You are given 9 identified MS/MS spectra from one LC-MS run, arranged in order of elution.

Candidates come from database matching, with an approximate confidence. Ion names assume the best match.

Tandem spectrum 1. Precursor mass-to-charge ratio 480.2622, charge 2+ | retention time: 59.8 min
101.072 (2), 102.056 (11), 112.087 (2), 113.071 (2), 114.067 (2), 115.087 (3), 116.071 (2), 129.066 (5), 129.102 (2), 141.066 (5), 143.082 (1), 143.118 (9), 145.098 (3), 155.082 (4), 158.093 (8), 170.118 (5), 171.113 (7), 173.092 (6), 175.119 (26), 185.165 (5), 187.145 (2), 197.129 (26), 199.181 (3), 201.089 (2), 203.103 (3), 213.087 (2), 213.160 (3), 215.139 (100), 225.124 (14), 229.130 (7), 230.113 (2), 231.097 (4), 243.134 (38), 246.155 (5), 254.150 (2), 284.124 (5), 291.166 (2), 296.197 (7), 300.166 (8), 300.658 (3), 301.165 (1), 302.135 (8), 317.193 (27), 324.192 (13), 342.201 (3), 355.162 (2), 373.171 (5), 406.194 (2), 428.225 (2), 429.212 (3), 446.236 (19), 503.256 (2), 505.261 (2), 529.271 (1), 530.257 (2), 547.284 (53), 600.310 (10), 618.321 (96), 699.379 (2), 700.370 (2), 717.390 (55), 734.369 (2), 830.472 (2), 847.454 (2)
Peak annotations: 175.12 is y1; 246.16 is y2; 317.19 is y3; 446.24 is y4; 547.28 is y5; 618.32 is y6; 717.39 is y7; 830.47 is y8; 243.13 is b2; 342.20 is b3; 158.09 is y1-NH3; 229.13 is y2-NH3; 300.17 is y3-NH3; 428.23 is y4-H2O; 429.21 is y4-NH3; 529.27 is y5-H2O; 530.26 is y5-NH3; 600.31 is y6-H2O; 300.66 is y6-H2O^2; 699.38 is y7-H2O; 225.12 is b2-H2O; 324.19 is b3-H2O; 102.06 is a1; 215.14 is a2; 115.09 is internal-AA-CO; 143.08 is internal-AA; 143.12 is internal-VA-CO; 145.10 is internal-AT-CO; 155.08 is internal-AT-H2O; 171.11 is internal-VA; 173.09 is internal-AT; 185.17 is internal-LV-CO; 201.09 is internal-EA; 203.10 is internal-TE-CO; 213.09 is internal-TE-H2O; 213.16 is internal-LV; 231.10 is internal-TE; 284.12 is internal-ATE-H2O; 302.14 is internal-ATE; 373.17 is internal-ATEA; 112.09 is immonium R-NH3
Sequences that fit:
  ELVATEAAR [99%]
Precursor error: +1.5 ppm | Source protein: Small ribosomal subunit protein uS2 (rpsB, Q7WJ94) | Protein's organism: Bordetella bronchiseptica | Measured neutral mass: 958.510 Da

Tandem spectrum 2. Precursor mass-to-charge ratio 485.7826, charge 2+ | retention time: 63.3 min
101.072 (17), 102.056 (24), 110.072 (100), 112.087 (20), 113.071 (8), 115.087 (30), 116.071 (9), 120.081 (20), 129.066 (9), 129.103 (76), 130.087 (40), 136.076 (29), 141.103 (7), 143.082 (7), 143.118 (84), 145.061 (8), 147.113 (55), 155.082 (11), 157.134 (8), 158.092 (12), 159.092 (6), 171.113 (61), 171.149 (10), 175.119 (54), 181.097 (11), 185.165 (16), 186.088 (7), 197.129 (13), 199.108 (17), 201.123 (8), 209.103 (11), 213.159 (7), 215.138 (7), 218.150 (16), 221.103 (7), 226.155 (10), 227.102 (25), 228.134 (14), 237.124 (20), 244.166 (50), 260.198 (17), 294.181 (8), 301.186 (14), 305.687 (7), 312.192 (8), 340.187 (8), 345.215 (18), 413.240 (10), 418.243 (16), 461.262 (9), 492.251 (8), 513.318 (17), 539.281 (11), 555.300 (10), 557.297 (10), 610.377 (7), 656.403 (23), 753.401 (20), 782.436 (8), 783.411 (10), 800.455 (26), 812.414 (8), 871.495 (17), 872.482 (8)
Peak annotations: 147.11 is y1; 244.17 is y2; 345.22 is y3; 656.40 is y6; 800.46 is y8; 871.50 is y9; 171.11 is b2; 228.13 is b3; 129.10 is y1-H2O; 130.09 is y1-NH3; 226.16 is y2-H2O; 782.44 is y8-H2O; 143.12 is a2; 294.18 is internal-PTL-H2O; 312.19 is internal-PTL; 413.24 is internal-PTLT
Sequences that fit:
  VAGSPTLTPK [99%]
Precursor error: +1.2 ppm | Source protein: Trigger factor (tig, Q7WK84) | Protein's organism: Bordetella bronchiseptica | Measured neutral mass: 969.551 Da

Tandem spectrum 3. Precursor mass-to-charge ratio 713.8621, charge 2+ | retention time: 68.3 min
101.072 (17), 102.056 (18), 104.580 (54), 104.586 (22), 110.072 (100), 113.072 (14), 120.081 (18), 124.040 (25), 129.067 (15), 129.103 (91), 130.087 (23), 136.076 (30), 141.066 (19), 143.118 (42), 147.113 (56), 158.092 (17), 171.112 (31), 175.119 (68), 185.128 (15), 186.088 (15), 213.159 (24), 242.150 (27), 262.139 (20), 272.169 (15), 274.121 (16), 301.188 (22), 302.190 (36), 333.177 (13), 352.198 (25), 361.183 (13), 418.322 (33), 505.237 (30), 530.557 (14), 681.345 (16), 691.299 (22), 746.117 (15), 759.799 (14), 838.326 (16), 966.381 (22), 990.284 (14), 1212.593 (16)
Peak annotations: 147.11 is y1; 262.14 is y2; 333.18 is y3; 1212.59 is y11; 352.20 is b3; 129.10 is y1-H2O; 130.09 is y1-NH3; 101.07 is immonium Q; 102.06 is immonium E; 110.07 is immonium H
Sequences that fit:
  TLHAESDQLVADK [90%]
Precursor error: -0.2 ppm | Source protein: Triosephosphate isomerase (tpiA, Q7WCQ5) | Protein's organism: Bordetella bronchiseptica | Measured neutral mass: 1425.710 Da

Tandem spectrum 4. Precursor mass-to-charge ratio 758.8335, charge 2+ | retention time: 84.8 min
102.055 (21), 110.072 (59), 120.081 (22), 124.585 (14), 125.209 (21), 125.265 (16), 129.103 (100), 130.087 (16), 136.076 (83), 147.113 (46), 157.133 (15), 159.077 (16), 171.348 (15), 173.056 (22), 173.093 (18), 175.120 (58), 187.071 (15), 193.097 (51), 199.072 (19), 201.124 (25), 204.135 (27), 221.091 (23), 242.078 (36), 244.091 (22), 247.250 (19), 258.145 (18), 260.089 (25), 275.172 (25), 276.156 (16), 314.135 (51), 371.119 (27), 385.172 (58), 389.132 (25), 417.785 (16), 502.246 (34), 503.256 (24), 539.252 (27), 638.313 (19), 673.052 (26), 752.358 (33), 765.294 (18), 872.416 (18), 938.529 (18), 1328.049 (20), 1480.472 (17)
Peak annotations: 147.11 is y1; 539.25 is y5; 638.31 is y6; 752.36 is y8; 173.06 is b2; 260.09 is b3; 389.13 is b4; 765.29 is b7; 129.10 is y1-H2O; 130.09 is y1-NH3; 242.08 is b3-H2O; 371.12 is b4-H2O; 258.15 is internal-VGT; 102.06 is immonium E; 136.08 is immonium Y
Sequences that fit:
  DGSEVNYGGVGTM[+15.9949]SK [99%]
Precursor error: +0.9 ppm | Source protein: Leucine--tRNA ligase (leuS, Q7WH33) | Protein's organism: Bordetella bronchiseptica | Measured neutral mass: 1515.652 Da

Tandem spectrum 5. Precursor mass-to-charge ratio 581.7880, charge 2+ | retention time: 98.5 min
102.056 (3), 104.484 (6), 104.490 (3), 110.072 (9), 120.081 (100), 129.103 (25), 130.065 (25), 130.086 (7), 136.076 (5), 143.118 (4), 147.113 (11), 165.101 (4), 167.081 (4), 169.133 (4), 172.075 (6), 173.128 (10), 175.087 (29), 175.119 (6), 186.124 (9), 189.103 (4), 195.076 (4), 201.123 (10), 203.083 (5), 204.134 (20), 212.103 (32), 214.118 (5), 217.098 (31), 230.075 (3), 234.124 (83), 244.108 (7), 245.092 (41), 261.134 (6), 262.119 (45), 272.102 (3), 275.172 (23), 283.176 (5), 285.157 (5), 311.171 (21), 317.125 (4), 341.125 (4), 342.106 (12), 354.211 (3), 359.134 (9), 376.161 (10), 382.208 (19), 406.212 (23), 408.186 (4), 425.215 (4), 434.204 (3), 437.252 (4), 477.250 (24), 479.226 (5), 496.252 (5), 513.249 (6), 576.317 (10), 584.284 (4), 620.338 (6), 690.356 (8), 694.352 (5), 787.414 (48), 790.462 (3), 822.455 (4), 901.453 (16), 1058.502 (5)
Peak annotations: 147.11 is y1; 204.13 is y2; 275.17 is y3; 406.21 is y4; 477.25 is y5; 576.32 is y6; 690.36 is y7; 787.41 is y8; 901.45 is y9; 262.12 is b2; 376.16 is b3; 129.10 is y1-H2O; 130.09 is y1-NH3; 186.12 is y2-H2O; 244.11 is b2-H2O; 245.09 is b2-NH3; 359.13 is b3-NH3; 234.12 is a2; 203.08 is internal-AM; 212.10 is internal-NP; 214.12 is internal-NV; 285.16 is internal-NVA; 311.17 is internal-PNV; 382.21 is internal-PNVA; 425.22 is internal-NPNV; 513.25 is internal-PNVAM; 584.28 is internal-PNVAMA; 120.08 is immonium F
Sequences that fit:
  NFNPNVAMAGK [99%]
Precursor error: +1.2 ppm | Source protein: 3-oxoacid CoA-transferase, A subunit (L490_3491, A0ABR4RJ28) | Protein's organism: Bordetella bronchiseptica | Measured neutral mass: 1161.561 Da

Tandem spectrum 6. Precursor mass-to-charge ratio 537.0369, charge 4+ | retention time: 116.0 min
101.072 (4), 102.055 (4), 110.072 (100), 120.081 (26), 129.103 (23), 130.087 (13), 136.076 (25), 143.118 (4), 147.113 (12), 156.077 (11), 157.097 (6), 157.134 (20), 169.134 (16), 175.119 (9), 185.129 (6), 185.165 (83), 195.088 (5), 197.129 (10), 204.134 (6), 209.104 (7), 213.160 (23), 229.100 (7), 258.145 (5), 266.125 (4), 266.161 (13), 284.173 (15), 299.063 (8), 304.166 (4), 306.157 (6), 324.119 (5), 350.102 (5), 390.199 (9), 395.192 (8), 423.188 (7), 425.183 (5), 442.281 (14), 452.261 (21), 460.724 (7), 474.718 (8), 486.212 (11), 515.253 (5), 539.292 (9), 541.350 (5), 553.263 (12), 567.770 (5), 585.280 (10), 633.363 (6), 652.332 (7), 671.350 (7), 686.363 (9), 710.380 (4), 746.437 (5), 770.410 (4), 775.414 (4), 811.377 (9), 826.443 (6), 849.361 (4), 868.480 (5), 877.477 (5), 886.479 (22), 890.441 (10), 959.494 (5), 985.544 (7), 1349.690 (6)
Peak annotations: 147.11 is y1; 284.17 is y2; 452.26 is y4; 539.29 is y5; 686.36 is y6; 886.48 is y8; 985.54 is y9; 710.38 is y13^2; 213.16 is b2; 129.10 is y1-H2O; 130.09 is y1-NH3; 266.16 is y2-H2O; 185.17 is a2; 157.10 is internal-VG; 195.09 is internal-GH; 209.10 is internal-HA; 266.13 is internal-GHA; 306.16 is internal-HAP; 102.06 is immonium E; 110.07 is immonium H; 120.08 is immonium F; 136.08 is immonium Y
Sequences that fit:
  VIVGYGHAPEHVSLFSPAHK [90%]
Precursor error: +0.8 ppm | Source protein: Metallo-beta-lactamase domain protein (L490_4774, A0ABR4RG76) | Protein's organism: Bordetella bronchiseptica | Measured neutral mass: 2144.118 Da

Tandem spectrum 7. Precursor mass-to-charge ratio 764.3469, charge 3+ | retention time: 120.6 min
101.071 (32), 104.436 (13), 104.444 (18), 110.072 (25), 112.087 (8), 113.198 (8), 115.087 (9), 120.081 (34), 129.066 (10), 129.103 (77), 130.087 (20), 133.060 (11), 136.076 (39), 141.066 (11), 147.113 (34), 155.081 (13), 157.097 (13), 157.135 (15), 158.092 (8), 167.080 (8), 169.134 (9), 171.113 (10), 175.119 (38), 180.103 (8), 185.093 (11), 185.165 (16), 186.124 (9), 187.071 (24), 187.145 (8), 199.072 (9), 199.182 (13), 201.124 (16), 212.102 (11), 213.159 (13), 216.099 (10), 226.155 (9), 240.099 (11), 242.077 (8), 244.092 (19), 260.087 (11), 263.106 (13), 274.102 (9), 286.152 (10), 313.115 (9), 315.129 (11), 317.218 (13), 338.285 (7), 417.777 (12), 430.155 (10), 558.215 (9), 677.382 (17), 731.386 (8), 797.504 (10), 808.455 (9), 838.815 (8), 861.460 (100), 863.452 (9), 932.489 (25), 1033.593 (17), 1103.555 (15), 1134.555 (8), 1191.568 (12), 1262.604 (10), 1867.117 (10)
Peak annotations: 175.12 is y1; 677.38 is y5; 861.46 is y7; 932.49 is y8; 1134.56 is y10; 1191.57 is y11; 1262.60 is y12; 187.07 is b2; 315.13 is b3; 430.16 is b4; 558.22 is b5; 158.09 is y1-NH3; 286.15 is y2-NH3; 216.10 is internal-AGS; 242.08 is internal-GSD-H2O; 260.09 is internal-GSD; 274.10 is internal-SDA; 101.07 is immonium Q; 112.09 is immonium R-NH3; 120.08 is immonium F
Sequences that fit:
  ADQDQTNQQAGSDAPSFNLQR [99%]
Precursor error: -0.9 ppm | Source protein: Protein-export protein SecB (secB, Q7WQN5) | Protein's organism: Bordetella bronchiseptica | Measured neutral mass: 2290.019 Da

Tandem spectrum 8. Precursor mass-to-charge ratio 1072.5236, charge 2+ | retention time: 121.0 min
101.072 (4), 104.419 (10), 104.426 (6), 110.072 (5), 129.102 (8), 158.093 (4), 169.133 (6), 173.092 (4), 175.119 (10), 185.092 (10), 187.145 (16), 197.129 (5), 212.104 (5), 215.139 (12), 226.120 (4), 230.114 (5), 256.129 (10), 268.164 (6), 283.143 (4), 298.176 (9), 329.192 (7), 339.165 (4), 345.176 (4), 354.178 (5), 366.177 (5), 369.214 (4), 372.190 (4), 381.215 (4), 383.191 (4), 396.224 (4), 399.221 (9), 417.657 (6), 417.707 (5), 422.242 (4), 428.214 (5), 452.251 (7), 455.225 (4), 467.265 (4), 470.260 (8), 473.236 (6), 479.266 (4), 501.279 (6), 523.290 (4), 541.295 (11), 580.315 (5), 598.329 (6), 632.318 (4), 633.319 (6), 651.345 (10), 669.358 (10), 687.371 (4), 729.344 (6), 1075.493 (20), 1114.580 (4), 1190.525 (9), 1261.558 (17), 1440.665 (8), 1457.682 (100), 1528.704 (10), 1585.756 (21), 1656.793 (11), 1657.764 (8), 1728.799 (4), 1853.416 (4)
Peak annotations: 175.12 is y1; 329.19 is y3; 501.28 is y5; 632.32 is y6; 1075.49 is y10; 1190.53 is y11; 1261.56 is y12; 1457.68 is y14; 729.34 is y14^2; 1528.70 is y15; 1585.76 is y16; 1656.79 is y17; 215.14 is b2; 687.37 is b8; 158.09 is y1-NH3; 1440.67 is y14-NH3; 197.13 is b2-H2O; 298.18 is b3-H2O; 399.22 is b4-H2O; 470.26 is b5-H2O; 541.30 is b6-H2O; 598.33 is b7-H2O; 669.36 is b8-H2O; 187.15 is a2; 173.09 is internal-TA; 212.10 is internal-TAG-H2O; 226.12 is internal-GAP; 230.11 is internal-TAG; 268.16 is internal-APV; 345.18 is internal-TTAA; 383.19 is internal-PVAD
Sequences that fit:
  TLTTAAGAPVADNNNTMTAGPR [99%]
Precursor error: -0.1 ppm | Source protein: Catalase (katA, P0A324) | Protein's organism: Bordetella bronchiseptica | Measured neutral mass: 2143.033 Da

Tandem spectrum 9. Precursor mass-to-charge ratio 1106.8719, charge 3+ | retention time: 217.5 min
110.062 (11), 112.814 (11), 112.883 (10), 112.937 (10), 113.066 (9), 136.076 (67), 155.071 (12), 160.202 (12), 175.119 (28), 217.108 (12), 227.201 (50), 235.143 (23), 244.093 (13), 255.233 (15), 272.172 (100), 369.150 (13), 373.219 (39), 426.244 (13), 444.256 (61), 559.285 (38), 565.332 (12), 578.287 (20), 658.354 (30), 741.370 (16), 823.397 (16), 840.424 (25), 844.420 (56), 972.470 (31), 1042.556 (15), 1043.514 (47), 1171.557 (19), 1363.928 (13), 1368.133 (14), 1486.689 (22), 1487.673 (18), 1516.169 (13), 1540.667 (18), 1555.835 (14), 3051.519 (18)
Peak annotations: 175.12 is y1; 272.17 is y2; 373.22 is y3; 444.26 is y4; 559.29 is y5; 658.35 is y6; 844.42 is y8; 972.47 is y9; 1043.51 is y10; 1486.69 is y14; 426.24 is y4-H2O; 840.42 is b8-NH3; 235.14 is a2; 244.09 is internal-DQ; 136.08 is immonium Y
Sequences that fit:
  YVNGPLNVALSYDQLNASNNQAQGEVDATPR [90%]
Precursor error: +0.8 ppm | Source protein: N-acetyltransferase YedL (L490_3623, A0ABR4RMM7) | Protein's organism: Bordetella bronchiseptica | Measured neutral mass: 3317.594 Da

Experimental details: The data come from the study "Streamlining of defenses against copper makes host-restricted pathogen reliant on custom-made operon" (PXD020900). Sample organism: Bordetella bronchiseptica. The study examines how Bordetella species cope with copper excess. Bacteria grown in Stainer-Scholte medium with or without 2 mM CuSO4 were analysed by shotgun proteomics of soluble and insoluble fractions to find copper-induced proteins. Sample details: material: cells; medium: Stainer-Scholte medium. Protease for the digest: trypsin. Instrument for these spectra: Q Exactive.